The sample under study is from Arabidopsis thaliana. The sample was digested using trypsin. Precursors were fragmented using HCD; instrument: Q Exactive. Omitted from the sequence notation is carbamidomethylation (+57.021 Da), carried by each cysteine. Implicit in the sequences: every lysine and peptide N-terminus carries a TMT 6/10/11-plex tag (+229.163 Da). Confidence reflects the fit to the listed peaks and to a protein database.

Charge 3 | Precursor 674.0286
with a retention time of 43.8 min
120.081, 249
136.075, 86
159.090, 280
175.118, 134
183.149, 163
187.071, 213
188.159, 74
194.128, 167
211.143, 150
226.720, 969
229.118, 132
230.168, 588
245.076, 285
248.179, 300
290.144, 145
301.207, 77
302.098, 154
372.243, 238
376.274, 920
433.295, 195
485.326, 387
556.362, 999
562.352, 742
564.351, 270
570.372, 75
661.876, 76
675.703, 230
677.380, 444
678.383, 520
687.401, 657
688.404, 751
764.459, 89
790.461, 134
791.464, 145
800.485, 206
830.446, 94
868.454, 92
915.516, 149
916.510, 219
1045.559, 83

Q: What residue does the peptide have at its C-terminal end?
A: K (lysine).

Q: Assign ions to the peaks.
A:
  376.274 y(1)
  562.352 y(2)
  677.380 y(3)
  790.461 y(4)
  301.207 b(1)
  372.243 b(2)
  485.326 b(3)
  556.362 b(4)
  687.401 b(5)
  800.485 b(6)
  915.516 b(7)
  187.071 EG internal
  229.118 ID internal
  245.076 DE internal
  302.098 DEG internal
  159.090 imm W
  230.168 whole tag

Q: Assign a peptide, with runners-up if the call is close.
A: AALAMIDEGELDWK, high

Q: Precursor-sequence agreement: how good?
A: Theory gives m/z 674.0324; the error is then -5.6 ppm.

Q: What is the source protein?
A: Soluble inorganic pyrophosphatase 6, chloroplastic (PPA6, Q9LXC9), residues 199 to 212; number of other genes with the same peptide: 1.

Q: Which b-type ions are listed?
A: b1, b2, b3, b4, b5, b6 and b7.